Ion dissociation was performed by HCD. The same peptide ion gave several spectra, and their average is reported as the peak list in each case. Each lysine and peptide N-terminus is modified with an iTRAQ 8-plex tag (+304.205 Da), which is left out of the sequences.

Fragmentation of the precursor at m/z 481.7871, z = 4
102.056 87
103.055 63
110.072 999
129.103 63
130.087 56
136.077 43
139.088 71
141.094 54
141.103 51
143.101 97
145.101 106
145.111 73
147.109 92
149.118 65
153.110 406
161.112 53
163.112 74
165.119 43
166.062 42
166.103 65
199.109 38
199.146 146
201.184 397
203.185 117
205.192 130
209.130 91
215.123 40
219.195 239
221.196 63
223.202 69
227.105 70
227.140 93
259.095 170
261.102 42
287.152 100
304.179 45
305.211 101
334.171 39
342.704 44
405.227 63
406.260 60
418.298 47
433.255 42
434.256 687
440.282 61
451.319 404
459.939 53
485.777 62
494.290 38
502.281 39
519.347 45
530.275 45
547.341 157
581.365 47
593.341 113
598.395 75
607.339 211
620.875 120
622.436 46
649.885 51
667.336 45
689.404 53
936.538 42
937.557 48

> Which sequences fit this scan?
EIHFRPELFK - 0.99

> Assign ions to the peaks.
mz,ion
102.056,immonium E
110.072,immonium H
199.109,internal PE-CO
227.105,internal PE
304.179,internal FR
305.211,whole tag
342.704,b3++
405.227,b7+++
406.260,a1
434.256,b1
451.319,y1
459.939,y8+++
485.777,b5-NH3++
494.290,b5++
519.347,a2
530.275,internal FRPE
547.341,b2
581.365,y2-NH3
598.395,y2
607.339,b7++
620.875,y7++
689.404,y8++